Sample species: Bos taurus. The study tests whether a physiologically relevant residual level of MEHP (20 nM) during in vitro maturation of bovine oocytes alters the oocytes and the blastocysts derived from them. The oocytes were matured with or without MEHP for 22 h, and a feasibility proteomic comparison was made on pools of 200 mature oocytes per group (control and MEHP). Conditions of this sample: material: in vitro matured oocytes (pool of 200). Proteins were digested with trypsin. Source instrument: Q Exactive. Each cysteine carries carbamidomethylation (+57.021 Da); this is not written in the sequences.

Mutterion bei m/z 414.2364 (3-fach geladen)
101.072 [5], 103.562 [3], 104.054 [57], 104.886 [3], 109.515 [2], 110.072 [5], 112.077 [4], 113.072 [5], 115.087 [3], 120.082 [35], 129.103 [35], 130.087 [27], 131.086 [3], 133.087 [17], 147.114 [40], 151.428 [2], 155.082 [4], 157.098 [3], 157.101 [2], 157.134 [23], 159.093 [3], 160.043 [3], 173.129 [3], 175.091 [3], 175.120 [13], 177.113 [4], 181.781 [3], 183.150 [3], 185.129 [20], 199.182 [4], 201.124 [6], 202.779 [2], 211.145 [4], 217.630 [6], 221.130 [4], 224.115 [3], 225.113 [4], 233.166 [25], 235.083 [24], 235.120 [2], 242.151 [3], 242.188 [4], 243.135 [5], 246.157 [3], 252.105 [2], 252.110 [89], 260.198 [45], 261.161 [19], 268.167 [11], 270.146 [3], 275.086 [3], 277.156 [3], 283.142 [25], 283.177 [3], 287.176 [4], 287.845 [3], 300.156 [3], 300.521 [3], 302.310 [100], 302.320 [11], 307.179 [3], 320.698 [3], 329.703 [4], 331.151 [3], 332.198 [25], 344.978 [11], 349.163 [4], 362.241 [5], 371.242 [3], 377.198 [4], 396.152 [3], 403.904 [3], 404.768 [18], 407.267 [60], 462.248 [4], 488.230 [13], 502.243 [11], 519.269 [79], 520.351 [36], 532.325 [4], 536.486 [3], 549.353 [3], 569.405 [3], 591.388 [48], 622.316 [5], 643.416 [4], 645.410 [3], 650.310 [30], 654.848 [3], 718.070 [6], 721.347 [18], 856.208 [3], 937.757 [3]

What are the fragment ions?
[(104.054, "Imm-M"), (110.072, "Imm-H"), (120.082, "Imm-F"), (129.103, "y1-H2O"), (130.087, "y1-NH3"), (147.114, "y1"), (157.134, "internal AI-CO"), (183.150, "internal PL-CO"), (185.129, "internal AI"), (211.145, "internal PL"), (224.115, "a2"), (233.166, "internal IF-CO"), (235.083, "b2-NH3"), (235.120, "internal HP"), (242.188, "y2-H2O"), (252.110, "b2"), (260.198, "y2"), (261.161, "internal IF"), (268.167, "internal PLG"), (331.151, "b3-H2O"), (332.198, "internal AIF"), (349.163, "b3"), (407.267, "y3"), (462.248, "b4"), (502.243, "b5-NH3"), (519.269, "b5"), (520.351, "y4"), (591.388, "y5"), (622.316, "a6"), (650.310, "b6"), (721.347, "b7")]

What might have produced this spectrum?
* NHPLGMAIFLK (firm)

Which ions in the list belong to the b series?
b2, b3, b4, b5, b6 and b7.

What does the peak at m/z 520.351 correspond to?
The peak at m/z 520.351 comes from y4, that is, the last 4 residues (IFLK), charge 1+.

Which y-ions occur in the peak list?
y1, y2, y3, y4 and y5.